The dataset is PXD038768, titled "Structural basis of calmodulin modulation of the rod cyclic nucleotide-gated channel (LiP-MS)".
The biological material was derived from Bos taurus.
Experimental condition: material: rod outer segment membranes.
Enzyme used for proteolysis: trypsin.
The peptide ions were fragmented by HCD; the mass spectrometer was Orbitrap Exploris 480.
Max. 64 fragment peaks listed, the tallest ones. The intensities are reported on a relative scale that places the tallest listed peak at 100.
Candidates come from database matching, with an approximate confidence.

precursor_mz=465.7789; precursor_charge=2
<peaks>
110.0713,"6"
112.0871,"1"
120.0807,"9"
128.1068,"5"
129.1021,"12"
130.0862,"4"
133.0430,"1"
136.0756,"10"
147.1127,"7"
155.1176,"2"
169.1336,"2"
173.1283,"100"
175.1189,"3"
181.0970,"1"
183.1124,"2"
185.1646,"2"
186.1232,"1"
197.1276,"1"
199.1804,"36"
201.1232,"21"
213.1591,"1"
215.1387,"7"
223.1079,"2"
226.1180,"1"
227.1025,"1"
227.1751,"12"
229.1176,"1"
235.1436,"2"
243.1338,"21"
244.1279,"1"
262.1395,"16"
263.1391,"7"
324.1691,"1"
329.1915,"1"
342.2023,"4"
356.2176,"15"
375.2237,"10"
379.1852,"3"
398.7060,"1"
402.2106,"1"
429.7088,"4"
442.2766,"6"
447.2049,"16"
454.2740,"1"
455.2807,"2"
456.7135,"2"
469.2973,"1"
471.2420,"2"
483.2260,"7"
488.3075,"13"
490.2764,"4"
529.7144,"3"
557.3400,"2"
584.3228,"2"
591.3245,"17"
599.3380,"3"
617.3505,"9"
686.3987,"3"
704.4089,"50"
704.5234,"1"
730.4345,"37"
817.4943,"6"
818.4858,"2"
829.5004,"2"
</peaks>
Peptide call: TVLELLDK, probability 0.99
Theoretical neutral mass: 929.5433 Da | Matched intensity: 64% | Bonds covered: 7 of 7 | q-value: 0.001 | Measured neutral mass: 929.543 Da | Cleavage: one end was not made by the enzyme | Residues whose order the peaks leave open: none
What each peak is: 129.1021 [y1-H2O] | 130.0862 [y1-NH3] | 147.1127 [y1] | 173.1283 [a2] | 183.1124 [b2-H2O] | 185.1646 [int VL-CO] | 199.1804 [int LL-CO] | 201.1232 [b2] | 213.1591 [int VL] | 215.1387 [int LE-CO] | 227.1751 [int LL] | 229.1176 [int LD] | 243.1338 [int LE] | 244.1279 [y2-H2O] | 262.1395 [y2] | 342.2023 [int VLE] | 356.2176 [int LEL] | 375.2237 [y3] | 471.2420 [int ELLD] | 488.3075 [y4] | 599.3380 [y5-H2O] | 617.3505 [y5] | 730.4345 [y6] | 829.5004 [y7]